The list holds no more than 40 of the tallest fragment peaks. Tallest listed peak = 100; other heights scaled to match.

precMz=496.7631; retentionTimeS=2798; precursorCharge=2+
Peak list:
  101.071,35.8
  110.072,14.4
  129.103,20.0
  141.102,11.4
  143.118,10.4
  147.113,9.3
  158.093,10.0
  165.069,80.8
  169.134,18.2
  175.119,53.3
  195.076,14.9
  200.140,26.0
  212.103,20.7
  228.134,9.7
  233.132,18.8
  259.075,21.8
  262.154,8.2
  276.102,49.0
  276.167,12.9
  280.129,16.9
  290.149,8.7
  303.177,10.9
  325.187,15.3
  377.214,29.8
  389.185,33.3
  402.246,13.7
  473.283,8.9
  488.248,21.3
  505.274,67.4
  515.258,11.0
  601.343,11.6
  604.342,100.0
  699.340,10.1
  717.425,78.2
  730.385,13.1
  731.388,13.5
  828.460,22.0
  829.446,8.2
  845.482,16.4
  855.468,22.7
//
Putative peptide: M(+15.99)QLVQTTR
Confidence: high
Alternatives: none in contention
Elemental formula: C40H73N13O14S | Theoretical neutral mass: 991.5121 Da | Mass error: -0.4 ppm | Matched intensity: 61% | Bond coverage: 7 of 7 | Protein match: Beta sliding clamp (dnaN, A0ABR4RHB0) | Protein positions: 3-10 | Protein's organism: Bordetella bronchiseptica | Peptide ends: one end was not made by the enzyme | Order not fixed by the main ion series: none
Peaks accounted for:
mz,ion
175.12,y1+
276.17,y2+
377.21,y3+
505.27,y4+
604.34,y5+
717.43,y6+
845.48,y7+
276.10,b2+
389.19,b3+
158.09,y1-NH3+
828.46,y7-NH3+
212.10,b2-CH4SO+
259.08,b2-NH3+
325.19,b3-CH4SO+
200.14,internal VQ-CO
228.13,internal VQ
101.07,imm Q

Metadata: The sample comes from Bordetella bronchiseptica. Digest: trypsin. The mass spectrometer used for acquisition was Q Exactive.